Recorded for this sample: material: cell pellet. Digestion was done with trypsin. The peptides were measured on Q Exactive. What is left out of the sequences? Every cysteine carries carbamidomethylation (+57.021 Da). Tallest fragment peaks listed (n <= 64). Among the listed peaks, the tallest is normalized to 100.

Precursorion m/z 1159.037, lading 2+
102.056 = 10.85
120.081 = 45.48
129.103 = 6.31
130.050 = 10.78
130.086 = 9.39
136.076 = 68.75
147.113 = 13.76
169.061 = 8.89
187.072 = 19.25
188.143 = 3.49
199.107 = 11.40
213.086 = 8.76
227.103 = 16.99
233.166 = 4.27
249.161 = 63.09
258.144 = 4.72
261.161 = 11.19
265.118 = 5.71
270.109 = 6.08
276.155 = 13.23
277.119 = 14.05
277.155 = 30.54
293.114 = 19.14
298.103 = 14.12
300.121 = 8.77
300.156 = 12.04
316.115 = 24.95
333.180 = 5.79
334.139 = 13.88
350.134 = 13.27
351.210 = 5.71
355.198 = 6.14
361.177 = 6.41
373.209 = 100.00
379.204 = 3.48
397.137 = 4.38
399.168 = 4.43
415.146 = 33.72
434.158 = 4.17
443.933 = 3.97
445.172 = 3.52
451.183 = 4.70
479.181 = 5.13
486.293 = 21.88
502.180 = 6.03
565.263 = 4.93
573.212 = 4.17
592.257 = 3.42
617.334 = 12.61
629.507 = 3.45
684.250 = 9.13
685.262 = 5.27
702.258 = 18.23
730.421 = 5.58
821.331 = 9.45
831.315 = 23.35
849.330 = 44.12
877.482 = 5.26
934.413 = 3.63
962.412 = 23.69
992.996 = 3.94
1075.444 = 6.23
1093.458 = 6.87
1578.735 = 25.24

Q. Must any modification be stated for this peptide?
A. No.

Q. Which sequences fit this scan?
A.
* LYEGEFPDSDSAEFIMLPEK	0.99

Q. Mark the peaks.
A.
imm E: 102.056
imm F: 120.081
y1-H2O: 129.103
y1-NH3: 130.086
imm Y: 136.076
y1: 147.113
internal EG-H2O: 169.061
internal EG: 187.072
internal PE-CO: 199.107
internal PD: 213.086
internal PE: 227.103
internal FI-CO: 233.166
a2: 249.161
y2-H2O: 258.144
internal FI: 261.161
internal YE-CO: 265.118
y2: 276.155
internal EF: 277.119
b2: 277.155
internal YE: 293.114
internal EGE-H2O: 298.103
internal PDS: 300.121
internal EGE: 316.115
internal GEF: 334.139
internal YEG: 350.134
y3-H2O: 355.198
y3: 373.209
internal PDSD: 415.146
internal YEGE: 479.181
y4: 486.293
internal PDSDS: 502.180
internal PDSDSA: 573.212
b5: 592.257
y5: 617.334
y6: 730.421
y7: 877.482
y14: 1578.735

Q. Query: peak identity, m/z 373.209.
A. The ion at m/z 373.209 is y3, corresponding to the last 3 residues (PEK), charge 1+.

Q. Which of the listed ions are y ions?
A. y1, y2, y3, y4, y5, y6, y7 and y14.